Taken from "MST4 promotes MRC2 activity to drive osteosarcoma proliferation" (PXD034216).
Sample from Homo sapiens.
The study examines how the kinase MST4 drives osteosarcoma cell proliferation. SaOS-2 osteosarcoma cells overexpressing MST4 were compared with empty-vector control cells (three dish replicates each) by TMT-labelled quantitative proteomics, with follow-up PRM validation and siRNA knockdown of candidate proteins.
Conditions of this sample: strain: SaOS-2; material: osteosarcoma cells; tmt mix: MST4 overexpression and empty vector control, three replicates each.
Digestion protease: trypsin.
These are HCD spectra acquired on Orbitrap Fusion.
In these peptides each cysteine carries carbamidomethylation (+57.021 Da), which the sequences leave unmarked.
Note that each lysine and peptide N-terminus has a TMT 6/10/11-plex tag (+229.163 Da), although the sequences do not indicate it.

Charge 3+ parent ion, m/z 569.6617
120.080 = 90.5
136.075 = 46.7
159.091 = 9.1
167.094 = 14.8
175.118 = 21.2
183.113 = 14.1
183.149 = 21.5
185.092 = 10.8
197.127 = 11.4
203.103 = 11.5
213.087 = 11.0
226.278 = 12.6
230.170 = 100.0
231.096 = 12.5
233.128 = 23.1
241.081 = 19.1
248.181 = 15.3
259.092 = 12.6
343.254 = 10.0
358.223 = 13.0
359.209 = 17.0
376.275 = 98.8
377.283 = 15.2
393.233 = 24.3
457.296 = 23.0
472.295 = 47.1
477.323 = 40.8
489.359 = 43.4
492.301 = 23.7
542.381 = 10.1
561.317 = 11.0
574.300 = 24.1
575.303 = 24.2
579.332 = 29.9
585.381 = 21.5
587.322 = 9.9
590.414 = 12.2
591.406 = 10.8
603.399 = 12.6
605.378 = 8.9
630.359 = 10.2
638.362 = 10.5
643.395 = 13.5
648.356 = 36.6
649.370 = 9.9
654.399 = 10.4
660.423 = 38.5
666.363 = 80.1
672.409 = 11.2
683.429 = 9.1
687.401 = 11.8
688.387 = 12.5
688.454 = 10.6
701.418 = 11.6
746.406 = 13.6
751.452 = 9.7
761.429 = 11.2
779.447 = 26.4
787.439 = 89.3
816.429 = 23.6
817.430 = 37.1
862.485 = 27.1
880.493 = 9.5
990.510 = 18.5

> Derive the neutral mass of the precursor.
1705.963 Da, from (m/z − 1.00728) × 3.

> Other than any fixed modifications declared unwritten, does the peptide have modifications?
Modifications to report: none.

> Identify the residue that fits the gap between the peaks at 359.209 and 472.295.
That is a gap of 113.086, so it matches leucine or isoleucine (L/I) (residue mass 113.084).

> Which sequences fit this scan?
ELISDPYGNLK [99%]

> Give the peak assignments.
mz,ion
230.17,whole tag
376.28,y1+
787.44,b5+
666.36,y10-NH3++
472.30,b2+
136.08,imm(Y)
489.36,y2+
660.42,y4+
585.38,b3+
359.21,b1+
643.40,y4-NH3+
603.40,y3+
672.41,b4+
654.40,b4-H2O+

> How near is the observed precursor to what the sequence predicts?
Computed m/z 569.6625, giving -1.4 ppm error.

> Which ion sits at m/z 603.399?
The ion y3+ accounts for m/z 603.399: the last 3 residues (NLK), charge 1+.

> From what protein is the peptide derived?
ATP-dependent DNA helicase Q5 (RECQL5, O94762), residues 233 to 243.